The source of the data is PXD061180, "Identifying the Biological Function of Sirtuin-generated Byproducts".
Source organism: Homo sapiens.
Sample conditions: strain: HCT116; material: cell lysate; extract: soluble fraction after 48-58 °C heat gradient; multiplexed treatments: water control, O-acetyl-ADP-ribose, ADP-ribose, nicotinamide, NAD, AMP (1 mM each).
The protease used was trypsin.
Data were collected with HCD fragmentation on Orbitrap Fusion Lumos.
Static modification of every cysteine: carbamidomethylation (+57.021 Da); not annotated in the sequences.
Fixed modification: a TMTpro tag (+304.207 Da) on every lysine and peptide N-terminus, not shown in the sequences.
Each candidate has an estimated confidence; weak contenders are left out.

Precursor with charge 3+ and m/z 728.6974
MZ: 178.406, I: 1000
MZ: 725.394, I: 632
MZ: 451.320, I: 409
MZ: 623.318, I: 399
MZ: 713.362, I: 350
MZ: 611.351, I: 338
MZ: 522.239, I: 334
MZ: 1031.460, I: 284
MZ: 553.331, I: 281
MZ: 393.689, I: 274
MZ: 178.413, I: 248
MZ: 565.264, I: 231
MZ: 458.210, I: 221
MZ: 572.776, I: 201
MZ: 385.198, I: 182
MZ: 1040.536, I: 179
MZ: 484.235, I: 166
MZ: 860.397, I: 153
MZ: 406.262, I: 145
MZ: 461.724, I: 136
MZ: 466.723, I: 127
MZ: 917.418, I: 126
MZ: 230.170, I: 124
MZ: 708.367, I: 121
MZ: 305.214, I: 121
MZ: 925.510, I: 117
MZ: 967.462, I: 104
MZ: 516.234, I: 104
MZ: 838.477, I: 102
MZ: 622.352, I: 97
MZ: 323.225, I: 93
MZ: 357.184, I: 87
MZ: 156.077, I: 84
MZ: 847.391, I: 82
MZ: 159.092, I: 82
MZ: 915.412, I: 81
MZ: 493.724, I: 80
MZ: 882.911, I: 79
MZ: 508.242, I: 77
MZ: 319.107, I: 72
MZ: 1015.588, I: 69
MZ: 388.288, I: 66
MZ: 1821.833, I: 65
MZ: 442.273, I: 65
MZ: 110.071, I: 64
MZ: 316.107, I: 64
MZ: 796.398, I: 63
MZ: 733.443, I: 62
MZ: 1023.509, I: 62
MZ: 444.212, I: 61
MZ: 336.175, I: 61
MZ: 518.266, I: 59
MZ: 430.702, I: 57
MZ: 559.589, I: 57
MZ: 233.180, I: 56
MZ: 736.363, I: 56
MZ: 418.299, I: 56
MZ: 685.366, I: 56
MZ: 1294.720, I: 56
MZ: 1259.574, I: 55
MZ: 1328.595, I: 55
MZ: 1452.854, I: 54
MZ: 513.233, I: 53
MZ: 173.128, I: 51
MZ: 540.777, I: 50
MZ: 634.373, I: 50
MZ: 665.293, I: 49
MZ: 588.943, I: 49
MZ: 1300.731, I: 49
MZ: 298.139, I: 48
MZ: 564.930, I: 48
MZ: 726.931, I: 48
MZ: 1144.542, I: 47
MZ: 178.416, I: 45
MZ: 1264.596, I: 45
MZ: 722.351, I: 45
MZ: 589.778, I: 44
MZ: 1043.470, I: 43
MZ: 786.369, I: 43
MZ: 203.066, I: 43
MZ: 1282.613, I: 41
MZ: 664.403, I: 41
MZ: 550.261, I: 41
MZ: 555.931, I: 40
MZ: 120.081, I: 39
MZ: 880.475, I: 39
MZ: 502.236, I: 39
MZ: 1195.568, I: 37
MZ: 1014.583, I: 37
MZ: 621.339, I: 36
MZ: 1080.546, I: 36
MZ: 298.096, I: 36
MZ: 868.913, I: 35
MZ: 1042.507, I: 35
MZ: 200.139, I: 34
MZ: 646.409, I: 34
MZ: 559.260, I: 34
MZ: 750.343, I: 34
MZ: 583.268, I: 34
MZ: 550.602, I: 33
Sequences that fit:
  TFCM(ox)GNIDSINCK: 99%
Modifications: oxidation on M4
Precursor mass error: +1.5 ppm
Matched intensity: 37%
Backbone bonds with an ion: 12 of 12
Protein match: Serpin B5 (SERPINB5, P36952)
Organism: Homo sapiens
Precursor neutral mass: 2183.070 Da
Cleavage: one end was not made by the enzyme
Ion assignments:
120.081,imm. F
305.214,whole tag
319.107,int(M(ox)GN)
406.262,b1
451.320,y1
553.331,b2
611.351,y2
685.366,a3
708.367,y3-17
713.362,b3
725.394,y3
736.363,y10^2
796.398,b4-64
838.477,y4
860.397,b4
917.418,b5
925.510,y5
967.462,b6-64
1023.509,y6-17
1031.460,b6
1040.536,y6
1080.546,b7-64
1144.542,b7
1195.568,b8-64
1259.574,b8
1282.613,b9-64
1328.595,b9-18